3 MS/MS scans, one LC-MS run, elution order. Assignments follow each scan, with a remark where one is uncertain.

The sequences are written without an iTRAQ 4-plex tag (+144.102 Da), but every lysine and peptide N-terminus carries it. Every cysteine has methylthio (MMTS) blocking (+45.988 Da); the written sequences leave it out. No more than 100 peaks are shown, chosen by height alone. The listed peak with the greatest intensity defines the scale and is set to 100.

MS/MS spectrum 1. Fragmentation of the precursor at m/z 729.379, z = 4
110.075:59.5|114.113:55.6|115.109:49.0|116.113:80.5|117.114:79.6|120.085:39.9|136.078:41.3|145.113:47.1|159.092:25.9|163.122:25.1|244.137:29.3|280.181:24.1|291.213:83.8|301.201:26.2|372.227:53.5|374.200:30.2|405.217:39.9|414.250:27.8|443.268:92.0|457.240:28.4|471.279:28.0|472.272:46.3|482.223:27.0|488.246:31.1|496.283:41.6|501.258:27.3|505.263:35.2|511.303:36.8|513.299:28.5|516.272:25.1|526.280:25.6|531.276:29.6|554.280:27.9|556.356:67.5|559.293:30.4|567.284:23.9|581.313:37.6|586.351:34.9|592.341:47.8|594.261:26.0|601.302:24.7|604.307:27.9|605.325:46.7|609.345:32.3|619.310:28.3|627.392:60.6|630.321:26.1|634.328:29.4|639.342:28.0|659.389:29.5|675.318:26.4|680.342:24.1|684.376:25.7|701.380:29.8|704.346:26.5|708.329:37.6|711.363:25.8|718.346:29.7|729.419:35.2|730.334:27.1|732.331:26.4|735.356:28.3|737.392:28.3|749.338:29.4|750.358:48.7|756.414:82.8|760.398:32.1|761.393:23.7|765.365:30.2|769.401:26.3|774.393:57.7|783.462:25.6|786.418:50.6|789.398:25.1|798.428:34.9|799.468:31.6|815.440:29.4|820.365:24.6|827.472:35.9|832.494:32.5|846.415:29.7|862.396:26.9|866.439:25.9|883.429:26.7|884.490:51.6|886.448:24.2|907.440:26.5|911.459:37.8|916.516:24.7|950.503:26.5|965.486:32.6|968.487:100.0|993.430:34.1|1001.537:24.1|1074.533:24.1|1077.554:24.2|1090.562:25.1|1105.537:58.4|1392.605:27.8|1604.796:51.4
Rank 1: VQALAEAGVDVIIVDTAHGHSQGVLDR
How sure: highly likely, 90%
Annotated peaks:
  774.393 y7
  911.459 y8 +H
  968.487 y9 +G
  1105.537 y10 +H
  1604.796 y15
  372.227 b2 +VQ
  443.268 b3 +A
  556.356 b4 +L
  627.392 b5 +A
  827.472 b7 +EA
  884.490 b8 +G
  756.414 y7-H2O
  630.321 y12-H2O 2+
  114.113 reporter
  115.109 reporter
  116.113 reporter
  117.114 reporter

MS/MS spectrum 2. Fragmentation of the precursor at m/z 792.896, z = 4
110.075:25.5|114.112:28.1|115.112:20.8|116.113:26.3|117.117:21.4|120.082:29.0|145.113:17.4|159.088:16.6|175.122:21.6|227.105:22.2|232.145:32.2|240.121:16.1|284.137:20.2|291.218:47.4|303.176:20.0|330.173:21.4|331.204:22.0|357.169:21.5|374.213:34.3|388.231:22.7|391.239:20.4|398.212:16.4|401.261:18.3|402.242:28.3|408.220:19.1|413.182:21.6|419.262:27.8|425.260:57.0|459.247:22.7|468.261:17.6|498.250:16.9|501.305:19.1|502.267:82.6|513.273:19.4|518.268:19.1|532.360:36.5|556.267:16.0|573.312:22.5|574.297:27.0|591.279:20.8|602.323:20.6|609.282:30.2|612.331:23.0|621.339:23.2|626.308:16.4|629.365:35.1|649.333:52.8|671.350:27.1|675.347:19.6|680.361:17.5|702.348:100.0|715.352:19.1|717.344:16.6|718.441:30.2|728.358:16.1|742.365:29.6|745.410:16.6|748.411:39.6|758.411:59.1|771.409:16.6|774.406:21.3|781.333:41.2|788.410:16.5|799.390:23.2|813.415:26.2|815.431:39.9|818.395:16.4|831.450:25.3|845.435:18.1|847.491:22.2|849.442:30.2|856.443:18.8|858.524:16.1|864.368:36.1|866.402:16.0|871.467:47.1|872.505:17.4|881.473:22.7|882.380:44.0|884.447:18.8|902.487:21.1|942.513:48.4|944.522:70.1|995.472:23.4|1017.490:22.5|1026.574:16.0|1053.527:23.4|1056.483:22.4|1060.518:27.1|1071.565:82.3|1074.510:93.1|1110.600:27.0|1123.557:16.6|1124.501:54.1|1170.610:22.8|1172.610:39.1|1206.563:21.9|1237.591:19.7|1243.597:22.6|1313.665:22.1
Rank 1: MM(ox)SVGDTLELLSTDAGSAADVPEWIQK
How sure: more likely than not, 70%
Other candidates: M(ox)MSVGDTLELLSTDAGSAADVPEWIQK [less likely, 15%]
Positional isomers that this scan does not fully resolve.
Annotated peaks (best match):
  291.218 y1 +K
  532.360 y3 +IQ
  718.441 y4 +W
  847.491 y5 +E
  944.522 y6 +P
  758.411 y13 2+
  609.282 b4
  781.333 b6 +GD
  882.380 b7 +T
  995.472 b8 +L
  1124.501 b9 +E
  1237.591 b10 +L
  401.261 y2-H2O
  402.242 y2-NH3
  1026.574 y7-NH3
  591.279 b4-H2O
  864.368 b7-H2O
  1060.518 b9-CH4SO
  788.410 prec-H2O 4+
  413.182 int. PEW
  114.112 reporter
  115.112 reporter
  116.113 reporter
  117.117 reporter

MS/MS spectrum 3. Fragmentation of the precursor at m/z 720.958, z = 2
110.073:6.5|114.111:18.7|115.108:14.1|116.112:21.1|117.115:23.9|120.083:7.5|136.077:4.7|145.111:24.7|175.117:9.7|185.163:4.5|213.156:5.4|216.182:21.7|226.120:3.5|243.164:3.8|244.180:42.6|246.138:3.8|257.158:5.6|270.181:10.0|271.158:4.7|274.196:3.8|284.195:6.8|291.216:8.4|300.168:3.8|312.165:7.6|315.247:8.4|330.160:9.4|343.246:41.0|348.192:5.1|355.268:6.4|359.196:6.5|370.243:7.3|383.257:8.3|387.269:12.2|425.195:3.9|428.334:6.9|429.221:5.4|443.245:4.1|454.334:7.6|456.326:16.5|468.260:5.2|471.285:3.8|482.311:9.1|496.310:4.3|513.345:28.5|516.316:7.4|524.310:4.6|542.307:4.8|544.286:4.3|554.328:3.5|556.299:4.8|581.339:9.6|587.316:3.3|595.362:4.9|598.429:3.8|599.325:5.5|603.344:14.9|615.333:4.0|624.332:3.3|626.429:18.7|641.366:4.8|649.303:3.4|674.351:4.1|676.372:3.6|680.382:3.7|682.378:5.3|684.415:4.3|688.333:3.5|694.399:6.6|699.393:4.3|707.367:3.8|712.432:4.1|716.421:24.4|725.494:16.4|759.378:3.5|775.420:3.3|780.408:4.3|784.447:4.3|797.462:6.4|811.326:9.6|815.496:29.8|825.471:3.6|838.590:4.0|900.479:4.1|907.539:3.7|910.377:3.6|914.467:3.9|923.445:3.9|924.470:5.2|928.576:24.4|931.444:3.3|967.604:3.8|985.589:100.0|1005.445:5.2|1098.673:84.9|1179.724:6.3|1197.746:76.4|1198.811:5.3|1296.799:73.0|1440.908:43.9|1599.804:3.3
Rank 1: VVLGLVLSEIVR
How sure: almost certain, 99%
Annotated peaks:
  175.117 y1 +R
  387.269 y3 +IV
  516.316 y4 +E
  603.344 y5 +S
  716.421 y6 +L
  815.496 y7 +V
  928.576 y8 +L
  985.589 y9 +G
  1098.673 y10 +L
  1197.746 y11 +V
  244.180 b1 +V
  343.246 b2 +V
  456.326 b3 +L
  513.345 b4 +G
  626.429 b5 +L
  725.494 b6 +V
  838.590 b7 +L
  257.158 y2-NH3
  370.243 y3-NH3
  699.393 y6-NH3
  967.604 y9-H2O
  1179.724 y11-H2O
  216.182 a1
  315.247 a2
  428.334 a3
  1440.908 prec
  185.163 int. VL-CO
  213.156 int. VL
  270.181 int. VLG
  284.195 int. LGL
  443.245 int. LSEI
  114.111 reporter
  115.108 reporter
  116.112 reporter
  117.115 reporter

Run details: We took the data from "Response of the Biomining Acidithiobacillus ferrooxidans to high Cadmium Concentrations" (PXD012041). Material from Acidithiobacillus ferrooxidans ATCC 53993 was analysed. Conditions of this sample: strain: ATCC 53993; material: cells; itraq mix: control (114), adapted to 100 mM CdSO4 (115), 60 min shock in 75 mM CdSO4 (116). Digestion protease: trypsin. Spectra from TripleTOF 5600.